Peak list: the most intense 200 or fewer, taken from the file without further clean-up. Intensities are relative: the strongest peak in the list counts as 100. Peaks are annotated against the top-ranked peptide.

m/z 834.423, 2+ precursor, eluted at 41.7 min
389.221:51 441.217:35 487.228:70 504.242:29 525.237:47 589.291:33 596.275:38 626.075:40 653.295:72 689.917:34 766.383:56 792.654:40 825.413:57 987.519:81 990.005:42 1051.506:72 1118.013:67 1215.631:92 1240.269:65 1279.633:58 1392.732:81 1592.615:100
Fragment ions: b3 (389.221) | b4-NH3 (487.228) | b4 (504.242) | y5 (525.237) | y6 (596.275) | y7 (653.295) | y8 (766.383) | parent-H2O 2+ (825.413) | y11-CH4SO (987.519) | y11 (1051.506) | y13-CH4SO (1215.631) | y13 (1279.633) | y14 (1392.732)
Proposed peptides:
  QFIDIGDILGASGSM[Oxidation]K | 90%
Molecular formula: C72H118N18O25S
Bonds covered: 8 of 15
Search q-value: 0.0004
Order not shown by the fragments: Q1-F2, G6-I8, S12-K16

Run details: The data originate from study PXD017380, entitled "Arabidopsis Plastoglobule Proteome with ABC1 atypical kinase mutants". Biological source: Arabidopsis thaliana. Sample details: strain: Col-0; time: 2.5 weeks growth; medium: soil, 16 hour photoperiod. Peptides were generated by digestion with trypsin. Spectrometer: Q Exactive.